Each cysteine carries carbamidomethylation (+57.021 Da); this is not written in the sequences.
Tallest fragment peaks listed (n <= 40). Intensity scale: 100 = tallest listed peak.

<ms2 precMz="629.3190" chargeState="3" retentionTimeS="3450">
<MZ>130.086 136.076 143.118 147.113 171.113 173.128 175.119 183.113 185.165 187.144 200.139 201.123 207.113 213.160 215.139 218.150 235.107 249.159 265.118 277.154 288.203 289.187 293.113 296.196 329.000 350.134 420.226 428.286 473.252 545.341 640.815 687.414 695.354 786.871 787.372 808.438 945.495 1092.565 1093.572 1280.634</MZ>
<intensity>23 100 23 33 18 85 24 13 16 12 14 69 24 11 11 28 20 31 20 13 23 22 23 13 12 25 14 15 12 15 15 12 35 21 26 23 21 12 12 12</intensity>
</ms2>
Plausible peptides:
* ISIYEGMFHIFQMAAK (confident)
Formula: C88H132N20O22S2
Precursor mass error: +4.5 ppm
Share of listed intensity explained: 75%
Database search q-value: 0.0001
Species: Roseburia intestinalis
Observed mass: 1884.935 Da
Order not shown by the fragments: I1-S2, Y4-E5, G6-M7, F11-Q12
Peak assignments:
130.086 → y1-NH3
136.076 → imm Y
147.113 → y1
173.128 → a2
183.113 → b2-H2O
200.139 → y2-H2O
201.123 → b2
218.150 → y2
249.159 → IY-CO internal
265.118 → YE-CO internal
277.154 → IY internal
289.187 → y3
293.113 → YE internal
296.196 → b3-H2O
350.134 → YEG internal
420.226 → y4
473.252 → y8++
640.815 → y11++
695.354 → y6
786.871 → y13++
787.372 → y13++ isotope
808.438 → y7
945.495 → y8
1092.565 → y9
1093.572 → y9 isotope
1280.634 → y11

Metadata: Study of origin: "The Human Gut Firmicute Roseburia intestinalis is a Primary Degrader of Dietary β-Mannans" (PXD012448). Source species: Roseburia intestinalis L1-82. Proteolytic enzyme: trypsin. Mass spectrometer: Q Exactive. Fragmentation method: HCD.